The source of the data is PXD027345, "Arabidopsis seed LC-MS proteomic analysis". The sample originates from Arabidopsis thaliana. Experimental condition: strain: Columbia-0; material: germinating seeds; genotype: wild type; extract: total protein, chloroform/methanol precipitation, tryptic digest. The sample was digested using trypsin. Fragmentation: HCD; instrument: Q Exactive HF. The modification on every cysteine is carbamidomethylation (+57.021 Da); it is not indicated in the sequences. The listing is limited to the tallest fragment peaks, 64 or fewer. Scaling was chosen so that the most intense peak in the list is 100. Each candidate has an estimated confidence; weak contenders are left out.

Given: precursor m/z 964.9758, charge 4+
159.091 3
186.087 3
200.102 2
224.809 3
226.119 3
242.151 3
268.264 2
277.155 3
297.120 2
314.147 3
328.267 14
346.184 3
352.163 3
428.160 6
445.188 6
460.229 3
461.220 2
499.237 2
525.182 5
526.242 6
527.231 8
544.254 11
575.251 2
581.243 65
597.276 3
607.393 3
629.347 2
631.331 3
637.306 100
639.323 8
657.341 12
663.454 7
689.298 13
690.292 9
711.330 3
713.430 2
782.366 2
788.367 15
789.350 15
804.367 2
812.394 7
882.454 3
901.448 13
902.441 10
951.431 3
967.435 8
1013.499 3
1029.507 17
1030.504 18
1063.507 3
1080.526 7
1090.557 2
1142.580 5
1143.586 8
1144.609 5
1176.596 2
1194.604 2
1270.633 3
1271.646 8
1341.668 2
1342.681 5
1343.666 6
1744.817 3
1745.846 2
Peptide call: QNAMVLPQWNANAN[Deamidated]AILYVTDGEAQ[Deamidated]IQIVNDNGNR [outside chance, 15%] / QNAMVLPQWN[Deamidated]ANANAILYVTDGEAQ[Deamidated]IQIVNDNGNR [outside chance, 15%] / QNAMVLPQWNAN[Deamidated]ANAILYVTDGEAQ[Deamidated]IQIVNDNGNR [outside chance, 15%] / QNAMVLPQWNANAN[Deamidated]AILYVTDGEAQIQ[Deamidated]IVNDNGNR [outside chance, 10%]
Too few site-determining ions to place the modification firmly.
Neutral mass: 3855.874 Da
Marked peaks (top candidate):
346.184 y_3 +GNR
460.229 y_4 +N
575.251 y_5 +D
689.298 y_6 +N
788.367 y_7 +V
901.448 y_8 +I
1029.507 y_9 +Q
1142.580 y_10 +I
1271.646 y_11 +Q[Deamidated]
1342.681 y_12 +A
1744.817 y_16
314.147 b_3 +QNA
445.188 b_4 +M
544.254 b_5 +V
657.341 b_6 +L
882.454 b_8 +PQ
1143.586 y_21-H2O++
297.120 b_3-NH3
428.160 b_4-NH3
526.242 b_5-H2O
527.231 b_5-NH3
639.323 b_6-H2O
629.347 a_6
597.276 PQWNA internal
159.091 immonium W
1030.504 y_9 isotope